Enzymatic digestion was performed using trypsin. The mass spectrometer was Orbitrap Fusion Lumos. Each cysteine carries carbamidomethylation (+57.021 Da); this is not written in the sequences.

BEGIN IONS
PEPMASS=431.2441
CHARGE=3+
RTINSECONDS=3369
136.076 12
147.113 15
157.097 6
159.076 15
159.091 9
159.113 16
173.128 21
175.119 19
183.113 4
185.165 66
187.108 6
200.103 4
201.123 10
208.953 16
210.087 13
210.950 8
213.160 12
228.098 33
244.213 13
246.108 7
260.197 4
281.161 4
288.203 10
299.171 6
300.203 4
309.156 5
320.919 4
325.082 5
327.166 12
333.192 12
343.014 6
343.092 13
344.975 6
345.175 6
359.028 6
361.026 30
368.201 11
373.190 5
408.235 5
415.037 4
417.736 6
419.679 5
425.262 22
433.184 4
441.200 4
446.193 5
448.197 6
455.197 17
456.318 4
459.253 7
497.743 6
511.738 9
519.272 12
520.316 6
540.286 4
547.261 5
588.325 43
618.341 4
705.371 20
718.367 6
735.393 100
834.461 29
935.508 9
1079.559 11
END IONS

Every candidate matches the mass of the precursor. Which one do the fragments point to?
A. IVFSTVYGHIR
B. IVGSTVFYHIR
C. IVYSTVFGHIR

B - IVGSTVFYHIR.

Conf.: 99%
Peak labels: 136.076 -> Y immonium, 157.097 -> internal VG, 173.128 -> internal TV-CO, 175.119 -> y1, 183.113 -> internal TV-H2O, 185.165 -> a2, 201.123 -> internal TV, 213.160 -> b2, 288.203 -> y2, 368.201 -> y5++, 408.235 -> y3-NH3, 417.736 -> y6++, 425.262 -> y3, 448.197 -> internal FYH, 459.253 -> y7-H2O++, 540.286 -> y9++, 588.325 -> y4, 718.367 -> y5-NH3, 735.393 -> y5, 834.461 -> y6, 935.508 -> y7, 1079.559 -> y9
Probably mixed in: SASVWWK/2 at m/z 432.22, with 147.113 -> y1, 159.076 -> b2, 246.108 -> b3, 333.192 -> y2, 345.175 -> b4, 519.272 -> y3, 618.341 -> y4, 705.371 -> y5